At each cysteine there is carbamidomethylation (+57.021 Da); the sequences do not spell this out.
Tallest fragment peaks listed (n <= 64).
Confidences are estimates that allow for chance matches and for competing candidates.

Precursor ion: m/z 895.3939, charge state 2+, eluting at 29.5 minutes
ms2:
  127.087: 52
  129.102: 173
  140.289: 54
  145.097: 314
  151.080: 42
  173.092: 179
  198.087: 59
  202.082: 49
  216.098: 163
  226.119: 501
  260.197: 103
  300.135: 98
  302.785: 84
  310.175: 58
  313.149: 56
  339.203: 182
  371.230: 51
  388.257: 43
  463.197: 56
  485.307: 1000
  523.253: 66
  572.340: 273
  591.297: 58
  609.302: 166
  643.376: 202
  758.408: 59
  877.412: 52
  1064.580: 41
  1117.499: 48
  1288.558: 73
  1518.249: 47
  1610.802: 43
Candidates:
1. TAQSNGNDDEDASPQLK [very strong, 99%]
Formula: C70H112N22O33
Precursor mass error: -1.7 ppm
Explained intensity: 79%
Bonds covered: 9 of 16
From protein: U3 small nucleolar RNA-associated protein 14 (UTP14, Q04500)
Residues: 139-155
Neutral mass: 1788.773 Da
Ion assignments: 260.197 is y2 +LK; 388.257 is y3 +Q; 485.307 is y4 +P; 572.340 is y5 +S; 643.376 is y6 +A; 758.408 is y7 +D; 1117.499 is y10 +DDE; 1288.558 is y12 +GN; 173.092 is b2 +TA; 129.102 is y1-H2O; 371.230 is y3-NH3; 145.097 is a2; 198.087 is int(QS-H2O); 202.082 is int(SN); 216.098 is int(QS); 226.119 is int(PQ); 313.149 is int(SPQ); 339.203 is int(PQL)

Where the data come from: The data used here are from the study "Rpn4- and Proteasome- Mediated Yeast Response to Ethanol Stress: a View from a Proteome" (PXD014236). Source species: Saccharomyces cerevisiae. Experimental condition: medium: YPD. The enzyme used for digestion was trypsin. Spectra were acquired on Q Exactive HF.